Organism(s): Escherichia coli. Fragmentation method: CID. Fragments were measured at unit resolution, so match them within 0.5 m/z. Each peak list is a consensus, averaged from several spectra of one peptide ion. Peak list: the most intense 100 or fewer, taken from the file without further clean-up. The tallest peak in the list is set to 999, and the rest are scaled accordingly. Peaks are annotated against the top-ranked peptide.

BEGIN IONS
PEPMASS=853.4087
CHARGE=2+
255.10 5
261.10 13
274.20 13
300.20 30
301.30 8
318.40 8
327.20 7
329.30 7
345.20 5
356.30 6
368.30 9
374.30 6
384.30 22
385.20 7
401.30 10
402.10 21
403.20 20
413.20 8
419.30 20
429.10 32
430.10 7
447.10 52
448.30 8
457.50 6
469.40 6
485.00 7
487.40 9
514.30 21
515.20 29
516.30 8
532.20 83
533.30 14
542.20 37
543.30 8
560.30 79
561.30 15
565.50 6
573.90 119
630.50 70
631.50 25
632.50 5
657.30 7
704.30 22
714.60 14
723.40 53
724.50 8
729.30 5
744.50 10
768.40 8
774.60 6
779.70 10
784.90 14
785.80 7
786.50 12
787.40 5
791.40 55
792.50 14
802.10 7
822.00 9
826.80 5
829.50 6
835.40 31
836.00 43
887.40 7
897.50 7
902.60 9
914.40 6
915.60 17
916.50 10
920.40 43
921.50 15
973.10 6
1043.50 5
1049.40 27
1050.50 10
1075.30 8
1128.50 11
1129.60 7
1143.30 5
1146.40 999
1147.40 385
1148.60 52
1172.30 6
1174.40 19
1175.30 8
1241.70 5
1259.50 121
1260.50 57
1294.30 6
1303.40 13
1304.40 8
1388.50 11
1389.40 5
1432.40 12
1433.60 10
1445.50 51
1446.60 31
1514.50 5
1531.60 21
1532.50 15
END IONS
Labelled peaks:
y4	532.20
y6	791.40
y7	920.40
y8	1049.40
y9	1146.40
y9++	573.90
y10	1259.50
y10++	630.50
y12	1445.50
y12++	723.40
b4	447.10
b5	560.30
b13	1531.60
y4-H2O	514.30
y4-NH3	515.20
b3-H2O	300.20
b4-H2O	429.10
b5-H2O	542.20
a4	419.30
b4-H2O M+1	430.10
b4 M+1	448.30
y4-NH3 M+1	516.30
y4 M+1	533.30
b5-H2O M+1	543.30
b5 M+1	561.30
y6 M+1	792.50
y7 M+1	921.50
y8 M+1	1050.50
y9 M+1	1147.40
y10 M+1	1260.50
y12 M+1	1446.60
b13 M+1	1532.50
Assignment: FIGELPEEC(cam)VEEVR
Confidence: 0.99
Calculated mass: 1704.8029 Da
Matched intensity: 78%
Backbone bonds with an ion: 8 of 13
Protein: DNA helicase II (uvrD, P03018)
Residues: 632-645
Species: Escherichia coli